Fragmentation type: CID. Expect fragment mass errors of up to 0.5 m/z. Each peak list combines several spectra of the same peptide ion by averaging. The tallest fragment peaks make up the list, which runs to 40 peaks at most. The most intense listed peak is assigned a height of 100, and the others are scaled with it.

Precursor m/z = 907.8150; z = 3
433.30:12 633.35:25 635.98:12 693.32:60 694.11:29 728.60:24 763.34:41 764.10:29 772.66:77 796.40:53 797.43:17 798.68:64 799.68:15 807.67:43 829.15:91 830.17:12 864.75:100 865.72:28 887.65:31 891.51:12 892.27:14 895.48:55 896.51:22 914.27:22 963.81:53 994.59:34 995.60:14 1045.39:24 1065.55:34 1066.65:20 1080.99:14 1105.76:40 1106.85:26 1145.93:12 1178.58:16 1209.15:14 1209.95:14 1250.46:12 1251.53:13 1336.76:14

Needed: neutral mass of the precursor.
Using (m/z − 1.00728) × 3, the mass is 2720.423 Da.

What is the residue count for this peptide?
19 amino acid residues.

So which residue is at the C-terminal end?
R = arginine.

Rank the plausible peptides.
[+304.2054]-K[+304.2054]QEFEDSAIAVVYAENSGR, near certain

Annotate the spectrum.
y4 at 433.30 | y6 at 633.35 | b5++ at 635.98 | b6++ at 693.32 | b8++ at 772.66 | y7 at 796.40 | y7 iso1 at 797.43 | b9++ at 829.15 | b10++ or y16++ at 864.75 | y8 at 895.48 | y8 iso1 at 896.51 | b11++ at 914.27 | b12++ at 963.81 | y9 at 994.59 | y9 iso1 at 995.60 | b13++ at 1045.39 | y10 at 1065.55 | y10 iso1 at 1066.65 | b14++ at 1080.99 | y11 at 1178.58 | y13 at 1336.76

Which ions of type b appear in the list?
b5, b6, b8, b9, b11, b12, b13 and b14.